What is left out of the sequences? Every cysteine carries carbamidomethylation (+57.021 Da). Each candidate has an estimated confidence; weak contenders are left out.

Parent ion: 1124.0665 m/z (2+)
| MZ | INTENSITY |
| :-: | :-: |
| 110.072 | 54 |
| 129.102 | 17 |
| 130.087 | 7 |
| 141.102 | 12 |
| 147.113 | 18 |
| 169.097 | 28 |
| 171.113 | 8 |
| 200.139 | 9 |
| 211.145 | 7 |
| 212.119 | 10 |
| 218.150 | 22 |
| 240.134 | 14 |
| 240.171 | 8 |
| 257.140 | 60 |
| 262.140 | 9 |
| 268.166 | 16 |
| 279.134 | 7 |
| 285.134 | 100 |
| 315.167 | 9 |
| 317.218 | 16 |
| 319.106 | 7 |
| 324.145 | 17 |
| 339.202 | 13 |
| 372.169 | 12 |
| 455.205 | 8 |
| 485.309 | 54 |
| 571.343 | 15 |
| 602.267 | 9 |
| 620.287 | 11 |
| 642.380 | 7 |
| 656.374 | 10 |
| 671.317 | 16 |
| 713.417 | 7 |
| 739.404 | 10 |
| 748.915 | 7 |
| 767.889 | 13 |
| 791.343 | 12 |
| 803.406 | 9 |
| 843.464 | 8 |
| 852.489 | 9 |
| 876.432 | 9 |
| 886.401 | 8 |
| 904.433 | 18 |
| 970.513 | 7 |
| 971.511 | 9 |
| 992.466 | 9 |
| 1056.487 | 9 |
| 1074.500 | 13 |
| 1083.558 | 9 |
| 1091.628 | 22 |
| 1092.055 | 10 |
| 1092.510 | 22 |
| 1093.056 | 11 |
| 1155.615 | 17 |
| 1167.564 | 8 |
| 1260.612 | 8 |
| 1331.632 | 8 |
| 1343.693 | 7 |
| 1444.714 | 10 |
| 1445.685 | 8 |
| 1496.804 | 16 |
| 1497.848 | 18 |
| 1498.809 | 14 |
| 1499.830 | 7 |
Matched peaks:
285.134 b2
257.140 a2
485.309 y5
110.072 imm. H
169.097 int PA
218.150 y2
1092.510 b10
147.113 y1
904.433 b8
1155.615 y12
129.102 y1-18
317.218 y3
268.166 int PAV
240.134 int PAA
339.202 int PAVA
1074.500 b10-18
791.343 b7
372.169 b3
141.102 int PA-28
620.287 b5
739.404 y8-64
656.374 y7
1444.714 b14
315.167 int NLS
852.489 y9-64
803.406 y8
602.267 b5-18
876.432 a8
200.139 y2-18
455.205 b4-18
171.113 int AV
1260.612 b12
1331.632 b13
319.106 int M[Oxidation]GN
1343.693 y14
130.087 y1-17
970.513 y10-17
Match: HFSTFGNLSTPAAIM[Oxidation]GNPAVAK
Reliability: 99%
Mods: oxidation on M15
Calculated monoisotopic mass: 2246.1154 Da
Mass error: +1.4 ppm
Intensity explained: 70%
Bond coverage: 14 of 21
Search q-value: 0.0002
Observed mass: 2246.118 Da

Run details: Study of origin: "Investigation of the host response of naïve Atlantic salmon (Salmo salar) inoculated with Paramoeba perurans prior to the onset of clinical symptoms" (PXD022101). The analysed material came from Salmo salar. The sample: material: blood serum. Protease for the digest: trypsin. Acquisition: HCD on Q Exactive.